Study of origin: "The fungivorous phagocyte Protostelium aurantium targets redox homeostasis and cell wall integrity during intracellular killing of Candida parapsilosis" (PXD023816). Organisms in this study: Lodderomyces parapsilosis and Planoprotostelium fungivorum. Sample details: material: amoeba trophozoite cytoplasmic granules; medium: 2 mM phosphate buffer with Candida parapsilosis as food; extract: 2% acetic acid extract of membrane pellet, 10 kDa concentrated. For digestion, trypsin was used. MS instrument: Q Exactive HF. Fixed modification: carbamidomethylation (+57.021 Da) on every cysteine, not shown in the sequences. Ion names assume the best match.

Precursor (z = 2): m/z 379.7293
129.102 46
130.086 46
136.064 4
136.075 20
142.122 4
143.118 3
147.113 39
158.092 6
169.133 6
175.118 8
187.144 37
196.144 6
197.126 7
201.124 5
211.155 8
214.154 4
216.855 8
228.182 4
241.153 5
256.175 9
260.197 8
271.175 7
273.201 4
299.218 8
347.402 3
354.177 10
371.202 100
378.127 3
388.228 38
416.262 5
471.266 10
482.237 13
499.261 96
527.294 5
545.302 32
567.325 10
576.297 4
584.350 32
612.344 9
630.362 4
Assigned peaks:
y1: 147.113
y2: 260.197
y6: 630.362
b4: 371.202
b5: 499.261
b6: 612.344
y1-H2O: 129.102
y1-NH3: 130.086
b4-NH3: 354.177
b5-NH3: 482.237
a5: 471.266
a6: 584.350
Peptide call: KANGQLK (confidence 85%)
Theoretical neutral mass: 757.4446 Da; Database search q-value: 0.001; Protein's organism: Planoprotostelium fungivorum